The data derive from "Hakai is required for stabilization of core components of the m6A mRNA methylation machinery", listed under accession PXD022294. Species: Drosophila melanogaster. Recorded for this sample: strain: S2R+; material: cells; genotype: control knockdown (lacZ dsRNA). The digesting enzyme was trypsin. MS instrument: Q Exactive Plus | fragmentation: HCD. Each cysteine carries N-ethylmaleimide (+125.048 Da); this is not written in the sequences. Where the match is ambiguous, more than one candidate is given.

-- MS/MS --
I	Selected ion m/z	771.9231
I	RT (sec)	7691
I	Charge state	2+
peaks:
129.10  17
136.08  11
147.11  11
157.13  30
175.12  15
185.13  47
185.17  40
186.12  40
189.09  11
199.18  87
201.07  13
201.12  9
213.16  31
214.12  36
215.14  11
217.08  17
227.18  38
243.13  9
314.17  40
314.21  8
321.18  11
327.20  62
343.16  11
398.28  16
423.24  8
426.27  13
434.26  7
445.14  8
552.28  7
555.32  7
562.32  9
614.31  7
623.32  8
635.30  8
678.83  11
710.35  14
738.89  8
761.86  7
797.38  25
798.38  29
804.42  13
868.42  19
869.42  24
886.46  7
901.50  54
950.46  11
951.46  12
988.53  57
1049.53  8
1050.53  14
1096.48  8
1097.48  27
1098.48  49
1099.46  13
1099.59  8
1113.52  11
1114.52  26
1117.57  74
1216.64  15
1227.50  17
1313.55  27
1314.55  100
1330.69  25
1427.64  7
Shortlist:
#1 LVNVESPELQLSSK: near certain
Share of listed intensity explained: 32%
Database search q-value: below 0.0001
From protein: Alanine--tRNA ligase, mitochondrial (AlaRS-m, Q9VRJ1)
Taxon: Drosophila melanogaster
Neutral mass: 1541.832 Da
Order not shown by the fragments: L1-V2, P7-L9
Marked peaks:
ion	m/z
y1	147.11
y3	321.18
y4	434.26
y5	562.32
y8	901.50
y9	988.53
y10	1117.57
y11	1216.64
y12	1330.69
b2	213.16
b3	327.20
b4	426.27
b5	555.32
y1-H2O	129.10
a2	185.17
a4	398.28
internal NVE	343.16